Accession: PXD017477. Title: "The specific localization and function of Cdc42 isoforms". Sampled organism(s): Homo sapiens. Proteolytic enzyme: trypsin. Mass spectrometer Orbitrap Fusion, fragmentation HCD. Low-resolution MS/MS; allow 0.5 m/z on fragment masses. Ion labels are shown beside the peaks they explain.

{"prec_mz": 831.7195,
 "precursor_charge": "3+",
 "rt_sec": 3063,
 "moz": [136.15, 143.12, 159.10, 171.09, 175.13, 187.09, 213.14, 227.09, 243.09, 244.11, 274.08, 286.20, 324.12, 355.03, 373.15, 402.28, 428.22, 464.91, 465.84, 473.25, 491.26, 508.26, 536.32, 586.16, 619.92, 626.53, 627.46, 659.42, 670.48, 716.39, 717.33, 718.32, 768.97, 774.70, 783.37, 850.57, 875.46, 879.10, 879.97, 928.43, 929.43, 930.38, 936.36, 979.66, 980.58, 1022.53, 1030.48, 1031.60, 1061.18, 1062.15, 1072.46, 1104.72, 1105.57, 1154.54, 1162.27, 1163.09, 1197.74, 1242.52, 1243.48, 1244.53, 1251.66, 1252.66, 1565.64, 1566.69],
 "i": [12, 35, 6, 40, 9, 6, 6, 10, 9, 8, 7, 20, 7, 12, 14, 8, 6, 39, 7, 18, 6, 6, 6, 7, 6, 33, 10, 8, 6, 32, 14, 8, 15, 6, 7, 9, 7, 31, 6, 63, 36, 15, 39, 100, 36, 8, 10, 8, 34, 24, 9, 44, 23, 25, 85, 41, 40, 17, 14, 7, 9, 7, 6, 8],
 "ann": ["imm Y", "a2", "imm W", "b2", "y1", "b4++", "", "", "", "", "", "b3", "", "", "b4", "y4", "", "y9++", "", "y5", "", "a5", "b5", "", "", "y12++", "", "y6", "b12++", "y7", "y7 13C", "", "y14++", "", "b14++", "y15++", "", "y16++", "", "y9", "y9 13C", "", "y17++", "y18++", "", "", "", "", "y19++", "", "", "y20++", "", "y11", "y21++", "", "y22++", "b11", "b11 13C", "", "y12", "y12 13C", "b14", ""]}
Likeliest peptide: VADSYSNGYREPPEPDGWAGGLR
Estimated probability: 99%
Mods: none; Chemical formula: C109H157N31O37; Mass error: +0.4 ppm; Explained intensity: 74%; Cleavages seen: 17 of 22; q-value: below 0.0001; Species: Homo sapiens; Precursor neutral mass: 2492.137 Da; Residues whose order the peaks leave open: R10-E11, P13-E14, P15-D16, G20-L22